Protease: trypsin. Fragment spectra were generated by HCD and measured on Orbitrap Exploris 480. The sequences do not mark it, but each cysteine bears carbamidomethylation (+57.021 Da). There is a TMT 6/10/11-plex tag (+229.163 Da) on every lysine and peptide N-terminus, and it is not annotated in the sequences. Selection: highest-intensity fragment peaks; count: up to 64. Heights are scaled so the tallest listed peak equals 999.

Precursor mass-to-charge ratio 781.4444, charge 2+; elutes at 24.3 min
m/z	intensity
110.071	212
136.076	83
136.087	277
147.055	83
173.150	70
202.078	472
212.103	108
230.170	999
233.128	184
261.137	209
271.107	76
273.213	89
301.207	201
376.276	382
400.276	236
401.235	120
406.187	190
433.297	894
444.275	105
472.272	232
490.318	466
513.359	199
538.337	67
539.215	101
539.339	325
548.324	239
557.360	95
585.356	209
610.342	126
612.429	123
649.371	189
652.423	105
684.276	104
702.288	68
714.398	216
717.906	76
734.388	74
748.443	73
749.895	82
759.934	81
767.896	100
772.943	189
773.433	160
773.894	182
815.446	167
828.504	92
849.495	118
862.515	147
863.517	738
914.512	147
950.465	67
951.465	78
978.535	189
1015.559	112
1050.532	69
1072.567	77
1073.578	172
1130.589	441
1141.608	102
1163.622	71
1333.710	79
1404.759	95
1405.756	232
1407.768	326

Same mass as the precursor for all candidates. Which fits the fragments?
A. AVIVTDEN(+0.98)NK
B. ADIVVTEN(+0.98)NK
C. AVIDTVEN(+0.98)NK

A; AVIVTDEN(+0.98)NK.

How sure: 99%
Labelled peaks: [(230.17, "cleaved tag"), (273.21, "a1"), (301.21, "b1"), (376.28, "y1"), (400.28, "b2"), (490.32, "y2"), (513.36, "b3"), (612.43, "b4"), (734.39, "y4"), (828.50, "b6"), (950.47, "y6"), (951.47, "y6 isotope"), (1072.57, "b8")]